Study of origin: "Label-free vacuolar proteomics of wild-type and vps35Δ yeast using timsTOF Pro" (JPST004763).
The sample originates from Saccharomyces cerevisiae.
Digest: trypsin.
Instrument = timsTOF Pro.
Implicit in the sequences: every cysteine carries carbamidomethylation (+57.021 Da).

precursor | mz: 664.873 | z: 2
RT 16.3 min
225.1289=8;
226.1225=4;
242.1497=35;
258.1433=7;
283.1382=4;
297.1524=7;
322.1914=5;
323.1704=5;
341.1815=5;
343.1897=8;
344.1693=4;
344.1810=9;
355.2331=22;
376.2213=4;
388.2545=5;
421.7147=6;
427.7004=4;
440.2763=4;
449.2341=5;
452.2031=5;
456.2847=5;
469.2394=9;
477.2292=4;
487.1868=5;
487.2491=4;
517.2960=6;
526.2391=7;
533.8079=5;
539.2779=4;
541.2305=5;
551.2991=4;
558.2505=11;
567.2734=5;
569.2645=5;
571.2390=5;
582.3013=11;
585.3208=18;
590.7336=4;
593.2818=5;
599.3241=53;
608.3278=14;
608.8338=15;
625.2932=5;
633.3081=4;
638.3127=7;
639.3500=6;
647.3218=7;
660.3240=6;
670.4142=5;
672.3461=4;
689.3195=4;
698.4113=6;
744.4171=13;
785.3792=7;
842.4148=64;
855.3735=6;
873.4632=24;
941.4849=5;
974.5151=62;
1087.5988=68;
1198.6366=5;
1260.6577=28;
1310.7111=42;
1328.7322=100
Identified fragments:
388.25,y3+ +QIK
517.30,y4+ +E
744.42,y6+ +LN
873.46,y7+ +E
974.52,y8+ +T
1087.60,y9+ +L
608.33,y10++ +Q
242.15,b2+ +IQ
355.23,b3+ +L
456.28,b4+ +T
585.32,b5+ +E
698.41,b6+ +L
941.48,b8+ +NE
1198.64,y10-NH3+
599.32,y10-H2O++
670.41,a6+
1328.73,precursor+
344.18,int LTE
608.83,y10++ isotope
Rank 1: IQLTELNEQIK
P(correct): 99%
Molecular formula: C58H101N15O20
Backbone bonds with an ion: 8 of 10
Protein: DASH complex subunit DAD2 (DAD2, P36162)
Protein positions: 30-40
Taxon: Saccharomyces cerevisiae
Precursor neutral mass: 1327.731 Da
Residues the ladder does not order: Q9-K11